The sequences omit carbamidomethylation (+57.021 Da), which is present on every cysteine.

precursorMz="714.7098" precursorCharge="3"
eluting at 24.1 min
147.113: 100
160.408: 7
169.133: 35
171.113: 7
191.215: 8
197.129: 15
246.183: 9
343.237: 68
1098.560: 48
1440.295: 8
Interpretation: GLTATRPSAAGDDRTESIPVK
Conf.: 0.90
Alternatives: nothing close
Modified residues: none
Chemical formula: C89H152N28O33
Error: -0.0 ppm
Share of listed intensity explained: 92%
Bonds covered: 5 of 20
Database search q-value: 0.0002
Measured neutral mass: 2141.108 Da
Fragment annotation:
m/z 147.113: y_1
m/z 246.183: y_2
m/z 343.237: y_3
m/z 171.113: b_2
m/z 1098.560: b_12
m/z 169.133: int. PV-CO
m/z 197.129: int. PV

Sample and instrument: Organism: Microbacterium sp. The proteins were cleaved with trypsin. Acquisition instrument: Q Exactive HF.